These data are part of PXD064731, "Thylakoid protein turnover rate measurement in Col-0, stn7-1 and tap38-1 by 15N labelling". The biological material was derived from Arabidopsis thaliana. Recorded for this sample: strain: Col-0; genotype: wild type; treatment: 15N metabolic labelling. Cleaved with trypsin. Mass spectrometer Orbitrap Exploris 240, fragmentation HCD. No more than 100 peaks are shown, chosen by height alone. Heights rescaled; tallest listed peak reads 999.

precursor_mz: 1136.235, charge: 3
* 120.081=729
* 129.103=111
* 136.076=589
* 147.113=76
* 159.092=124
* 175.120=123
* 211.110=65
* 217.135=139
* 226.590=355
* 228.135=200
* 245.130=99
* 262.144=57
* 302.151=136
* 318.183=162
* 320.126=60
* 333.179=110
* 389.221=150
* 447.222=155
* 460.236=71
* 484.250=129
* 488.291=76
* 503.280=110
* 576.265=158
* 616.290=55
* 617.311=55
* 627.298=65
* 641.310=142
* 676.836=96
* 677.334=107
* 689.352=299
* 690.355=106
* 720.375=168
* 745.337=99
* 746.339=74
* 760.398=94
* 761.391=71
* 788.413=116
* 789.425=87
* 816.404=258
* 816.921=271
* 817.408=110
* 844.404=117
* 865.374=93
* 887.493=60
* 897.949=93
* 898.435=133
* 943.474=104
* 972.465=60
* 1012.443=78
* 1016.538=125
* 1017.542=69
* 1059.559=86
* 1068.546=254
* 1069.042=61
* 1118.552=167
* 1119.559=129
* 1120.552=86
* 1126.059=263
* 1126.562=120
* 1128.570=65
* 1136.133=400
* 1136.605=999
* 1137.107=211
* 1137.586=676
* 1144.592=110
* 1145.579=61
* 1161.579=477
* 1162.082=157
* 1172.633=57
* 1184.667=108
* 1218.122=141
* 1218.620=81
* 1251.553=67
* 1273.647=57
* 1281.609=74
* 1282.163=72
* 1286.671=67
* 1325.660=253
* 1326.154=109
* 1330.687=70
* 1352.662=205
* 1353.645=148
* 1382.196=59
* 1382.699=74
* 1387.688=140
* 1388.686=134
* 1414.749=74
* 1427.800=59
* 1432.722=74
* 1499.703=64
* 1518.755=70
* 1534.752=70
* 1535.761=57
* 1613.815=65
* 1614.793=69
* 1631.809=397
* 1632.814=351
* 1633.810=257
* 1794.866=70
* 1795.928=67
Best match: GFLAVSDNKDAYAFLYPFGWQEVVIEGQDK
Posterior probability: 99%
Mods: none
Elemental formula: C160H228N36O47
Share of listed intensity explained: 45%
Bond coverage: 21 of 29
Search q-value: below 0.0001
Protein: PsbP-like protein 1, chloroplastic (PPL1, P82538)
Protein positions: 80-109
Observed mass: 3405.683 Da
Order taken from the database: G1-L3, S6-A11, G27-Q28
Interpreted peaks:
ion	m/z
Imm-F	120.08
y1-H2O	129.10
Imm-Y	136.08
y1	147.11
Imm-W	159.09
int(PF-CO)	217.14
int(PF)	245.13
y2	262.14
int(PFG)	302.15
b3	318.18
b4	389.22
y4	447.22
b5	488.29
y5	576.27
int(PFGWQ)	616.29
b12++	641.31
b13++	676.84
b13++ 13C	677.33
y6	689.35
y6 13C	690.36
int(PFGWQE)	745.34
int(PFGWQE) 13C	746.34
y7	788.41
y14++	816.40
y8	887.49
y15++	897.95
y9	1016.54
y9 13C	1017.54
b11	1118.55
b11 13C	1119.56
y10	1144.59
b12	1281.61
y11	1330.69
b13	1352.66
y12	1387.69
y12 13C	1388.69
b14	1499.70
y13	1534.75
y13 13C	1535.76
y14-H2O	1613.82
y14-NH3	1614.79
y14	1631.81
y14 13C	1632.81
y14 13C2	1633.81
y15	1794.87